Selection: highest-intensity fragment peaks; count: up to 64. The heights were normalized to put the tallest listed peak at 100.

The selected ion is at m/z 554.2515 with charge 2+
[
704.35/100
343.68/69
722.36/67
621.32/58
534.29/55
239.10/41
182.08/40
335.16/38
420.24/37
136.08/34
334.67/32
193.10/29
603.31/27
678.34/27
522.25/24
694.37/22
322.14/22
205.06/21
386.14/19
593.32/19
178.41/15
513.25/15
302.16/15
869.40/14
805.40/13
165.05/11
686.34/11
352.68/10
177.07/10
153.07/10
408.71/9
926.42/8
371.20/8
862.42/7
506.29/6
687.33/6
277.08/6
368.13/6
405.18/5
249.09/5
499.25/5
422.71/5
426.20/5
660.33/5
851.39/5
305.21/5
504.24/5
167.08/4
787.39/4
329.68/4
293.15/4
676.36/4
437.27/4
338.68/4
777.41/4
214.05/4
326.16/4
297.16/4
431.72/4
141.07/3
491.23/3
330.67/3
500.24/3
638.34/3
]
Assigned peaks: b4-H2O = 704.35, b4 = 722.36, b3 = 621.32, b2 = 534.29, y2 = 239.10, y1 = 182.08, b1 = 420.24, Imm-Y = 136.08, b3-H2O = 603.31, parent-CH4SO++ = 522.25, a4 = 694.37, y3-CH4SO = 322.14, M[Oxidation]G internal = 205.06, y3 = 386.14, a3 = 593.32, b5 = 869.40, b5-CH4SO = 805.40, M[Oxidation]G-CO internal = 177.07, b6 = 926.42, b6-CH4SO = 862.42, a2 = 506.29, y3-H2O = 368.13, TM[Oxidation] internal = 249.09, b5-H2O = 851.39, whole tag = 305.21
First choice: [TMTpro]-DNSTM[Oxidation]GY
P(correct): 99%
Modified residues: a TMTpro tag on the N-terminus and oxidation on M5
Precursor mass error: +0.9 ppm
Cleavages seen: 6 of 6
Measured neutral mass: 1106.488 Da
Termini: one end was not made by the enzyme

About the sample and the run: Species: Homo sapiens. Recorded for this sample: strain: HCT116; material: cell lysate; extract: soluble fraction after 48-58 °C heat gradient; multiplexed treatments: water control, O-acetyl-ADP-ribose, ADP-ribose, nicotinamide, NAD, AMP (1 mM each). Cleavage enzyme: trypsin. Instrument used: Orbitrap Fusion Lumos. Fragmentation used: HCD.